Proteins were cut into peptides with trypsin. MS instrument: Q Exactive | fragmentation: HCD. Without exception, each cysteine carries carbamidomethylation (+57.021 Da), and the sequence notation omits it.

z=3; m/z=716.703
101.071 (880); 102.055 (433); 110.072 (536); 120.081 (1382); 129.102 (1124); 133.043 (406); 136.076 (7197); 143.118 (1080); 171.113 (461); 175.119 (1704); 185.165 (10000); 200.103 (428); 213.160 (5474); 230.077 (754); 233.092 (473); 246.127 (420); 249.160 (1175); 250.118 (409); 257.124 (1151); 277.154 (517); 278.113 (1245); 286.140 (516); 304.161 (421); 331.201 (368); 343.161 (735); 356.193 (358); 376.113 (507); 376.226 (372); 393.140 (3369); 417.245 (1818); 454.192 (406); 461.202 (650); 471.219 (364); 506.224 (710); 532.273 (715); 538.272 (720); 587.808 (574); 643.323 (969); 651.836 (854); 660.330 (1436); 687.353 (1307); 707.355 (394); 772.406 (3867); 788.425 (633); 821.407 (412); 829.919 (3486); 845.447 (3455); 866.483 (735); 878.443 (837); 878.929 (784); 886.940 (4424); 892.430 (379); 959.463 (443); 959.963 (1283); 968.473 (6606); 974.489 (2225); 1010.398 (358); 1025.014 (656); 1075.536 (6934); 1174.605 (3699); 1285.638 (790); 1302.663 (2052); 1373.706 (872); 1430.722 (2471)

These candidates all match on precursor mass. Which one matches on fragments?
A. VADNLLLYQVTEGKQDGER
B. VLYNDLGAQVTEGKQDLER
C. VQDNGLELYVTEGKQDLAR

The answer is VLYNDLGAQVTEGKQDLER, option B.

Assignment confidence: 0.99
Identified fragments:
- y1, 175.119
- y2, 304.161
- y3, 417.245
- y4, 532.273
- y5, 660.330
- y6, 788.425
- y7, 845.447
- y9, 1075.536
- y9^2, 538.272
- y10^2, 587.808
- y11, 1302.663
- y11^2, 651.836
- y12, 1373.706
- y12^2, 687.353
- y13, 1430.722
- y14^2, 772.406
- y15^2, 829.919
- y16^2, 886.940
- y17^2, 968.473
- y18^2, 1025.014
- b2, 213.160
- b3, 376.226
- b9, 974.489
- b11, 1174.605
- y11-17^2, 643.323
- y13-17^2, 707.355
- y15-17^2, 821.407
- y17-18^2, 959.463
- y17-17^2, 959.963
- b12-18, 1285.638
- a2, 185.165
- internal LG-28, 143.118
- internal LG, 171.113
- internal AQ, 200.103
- internal ND, 230.077
- internal LY-28, 249.160
- internal YN-28, 250.118
- internal GAQ, 257.124
- internal LY, 277.154
- internal YN, 278.113
- internal DLG, 286.140
- internal NDL, 343.161
- internal GAQV, 356.193
- internal YND, 393.140
- internal LYND, 506.224
- Imm-Q, 101.071
- Imm-E, 102.055
- Imm-Y, 136.076